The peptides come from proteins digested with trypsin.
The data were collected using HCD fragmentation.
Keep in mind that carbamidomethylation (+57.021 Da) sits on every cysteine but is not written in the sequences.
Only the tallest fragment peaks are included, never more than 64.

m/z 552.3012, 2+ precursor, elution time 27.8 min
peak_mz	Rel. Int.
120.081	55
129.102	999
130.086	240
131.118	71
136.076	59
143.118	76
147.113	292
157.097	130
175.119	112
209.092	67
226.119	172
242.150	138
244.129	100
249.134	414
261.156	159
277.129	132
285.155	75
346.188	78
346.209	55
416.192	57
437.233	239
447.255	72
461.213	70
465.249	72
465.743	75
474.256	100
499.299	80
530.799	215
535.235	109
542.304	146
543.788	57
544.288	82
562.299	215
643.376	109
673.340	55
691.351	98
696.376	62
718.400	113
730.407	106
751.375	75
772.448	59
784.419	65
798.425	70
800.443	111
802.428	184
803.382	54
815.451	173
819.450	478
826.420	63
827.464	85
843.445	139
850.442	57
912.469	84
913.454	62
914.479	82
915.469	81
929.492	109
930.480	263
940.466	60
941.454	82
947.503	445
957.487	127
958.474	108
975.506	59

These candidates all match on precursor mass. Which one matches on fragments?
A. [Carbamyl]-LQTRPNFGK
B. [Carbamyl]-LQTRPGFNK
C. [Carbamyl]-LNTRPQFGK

(B)

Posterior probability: 0.99
Ion assignments: 120.081 immonium F; 129.102 a1; 130.086 y1-NH3; 147.113 y1; 157.097 b1; 244.129 y2-NH3; 261.156 y2; 285.155 b2; 416.192 int PGFN; 465.249 y4; 465.743 y8-NH3^2; 474.256 y8^2; 542.304 b4; 543.788 precursor-NH3^2; 562.299 y5; 696.376 b6; 718.400 y6; 802.428 y7-NH3; 815.451 a7; 819.450 y7; 826.420 b7-NH3; 843.445 b7; 929.492 y8-H2O; 930.480 y8-NH3; 940.466 b8-NH3; 947.503 y8; 957.487 b8